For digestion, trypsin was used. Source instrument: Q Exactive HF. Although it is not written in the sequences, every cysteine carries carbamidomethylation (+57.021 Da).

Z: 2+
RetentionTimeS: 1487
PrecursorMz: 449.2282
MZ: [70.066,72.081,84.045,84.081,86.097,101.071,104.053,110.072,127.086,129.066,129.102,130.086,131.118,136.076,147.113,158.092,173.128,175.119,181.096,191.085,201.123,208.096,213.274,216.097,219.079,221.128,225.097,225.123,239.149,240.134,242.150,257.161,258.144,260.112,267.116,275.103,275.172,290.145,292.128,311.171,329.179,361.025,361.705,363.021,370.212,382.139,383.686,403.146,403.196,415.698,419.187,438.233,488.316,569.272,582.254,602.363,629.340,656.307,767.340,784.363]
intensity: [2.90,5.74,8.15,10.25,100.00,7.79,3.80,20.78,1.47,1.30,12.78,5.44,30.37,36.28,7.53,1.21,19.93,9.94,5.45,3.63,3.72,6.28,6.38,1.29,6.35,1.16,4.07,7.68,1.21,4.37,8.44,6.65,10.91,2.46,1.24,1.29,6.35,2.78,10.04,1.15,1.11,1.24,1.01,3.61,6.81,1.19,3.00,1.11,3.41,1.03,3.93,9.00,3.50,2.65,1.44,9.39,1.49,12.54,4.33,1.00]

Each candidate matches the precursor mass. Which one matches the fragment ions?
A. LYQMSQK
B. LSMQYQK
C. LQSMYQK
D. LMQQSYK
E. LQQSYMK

(C)
The b and y ions that match come to 3 for A, 5 for B, 8 for C, 2 for D and 5 for E.

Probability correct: 0.99
Fragment ions:
147.113 y1
275.172 y2
438.233 y3
569.272 y4
656.307 y5
784.363 y6
242.150 b2
329.179 b3
129.102 y1-H2O
130.086 y1-NH3
257.161 y2-H2O
258.144 y2-NH3
767.340 y6-NH3
383.686 y6-H2O++
225.123 b2-NH3
311.171 b3-H2O
191.085 int. SM-CO
216.097 int. QS
219.079 int. SM
292.128 int. YQ
84.045 Q-NH3 immonium
84.081 K-NH3 immonium
86.097 L/I immonium
101.071 Q immonium
104.053 M immonium
136.076 Y immonium